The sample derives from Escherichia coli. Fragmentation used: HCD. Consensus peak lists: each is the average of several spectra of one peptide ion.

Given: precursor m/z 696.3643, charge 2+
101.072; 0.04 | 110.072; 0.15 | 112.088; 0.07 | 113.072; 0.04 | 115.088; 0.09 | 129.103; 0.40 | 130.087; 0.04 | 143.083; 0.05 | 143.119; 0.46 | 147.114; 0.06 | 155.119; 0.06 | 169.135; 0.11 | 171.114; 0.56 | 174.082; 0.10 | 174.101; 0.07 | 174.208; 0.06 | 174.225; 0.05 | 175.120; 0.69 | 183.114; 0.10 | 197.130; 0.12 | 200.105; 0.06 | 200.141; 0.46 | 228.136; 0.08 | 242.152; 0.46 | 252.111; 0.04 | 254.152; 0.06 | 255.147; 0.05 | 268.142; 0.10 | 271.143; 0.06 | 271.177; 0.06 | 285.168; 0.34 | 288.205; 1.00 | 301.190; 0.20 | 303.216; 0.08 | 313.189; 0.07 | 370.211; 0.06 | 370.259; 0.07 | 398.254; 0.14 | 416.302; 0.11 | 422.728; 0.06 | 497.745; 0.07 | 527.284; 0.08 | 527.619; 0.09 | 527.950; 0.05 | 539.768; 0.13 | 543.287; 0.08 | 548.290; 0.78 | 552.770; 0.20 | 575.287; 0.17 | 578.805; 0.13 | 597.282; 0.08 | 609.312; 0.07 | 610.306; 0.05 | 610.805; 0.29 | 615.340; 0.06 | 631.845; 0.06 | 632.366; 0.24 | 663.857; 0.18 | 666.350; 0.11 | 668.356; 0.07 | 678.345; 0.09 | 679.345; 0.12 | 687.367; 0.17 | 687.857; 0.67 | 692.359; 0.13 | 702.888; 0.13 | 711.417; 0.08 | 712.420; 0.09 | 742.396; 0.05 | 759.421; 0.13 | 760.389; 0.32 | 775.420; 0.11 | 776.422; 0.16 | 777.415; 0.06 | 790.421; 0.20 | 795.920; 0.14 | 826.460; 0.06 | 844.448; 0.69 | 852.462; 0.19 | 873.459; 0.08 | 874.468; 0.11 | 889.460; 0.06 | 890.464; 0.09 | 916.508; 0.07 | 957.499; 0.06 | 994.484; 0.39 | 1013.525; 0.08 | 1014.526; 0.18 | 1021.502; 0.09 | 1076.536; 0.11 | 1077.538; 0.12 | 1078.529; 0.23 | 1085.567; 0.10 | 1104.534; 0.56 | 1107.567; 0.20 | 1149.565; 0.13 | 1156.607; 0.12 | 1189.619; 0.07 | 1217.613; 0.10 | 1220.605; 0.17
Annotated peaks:
mz,ion
175.12,y1
288.21,y2
548.29,y4
994.48,y8
497.75,y8 2+
1107.57,y9
285.17,b3
398.25,b4
632.37,b6
844.45,b8
422.73,b8 2+
1104.53,b10
552.77,b10 2+
1217.61,b11
609.31,b11 2+
271.18,y2-NH3
268.14,b3-NH3
615.34,b6-NH3
101.07,a2
370.26,a4
1076.54,a10
1189.62,a11
687.37,precursor-H2O 2+
687.86,precursor-NH3 2+
110.07,immonium H
112.09,immonium R-NH3
1077.54,a10 isotope
Candidates:
1) AGRLPHPDMEIR (confidence 99%)
PTMs: none
Formula: C59H98N20O17S
Theoretical neutral mass: 1390.7140 Da
Share of listed intensity explained: 44%
Protein match: Protein SopA (sopA, P62556)
Order taken from the database: A1-R3, P5-H6, P7-D8, M9-E10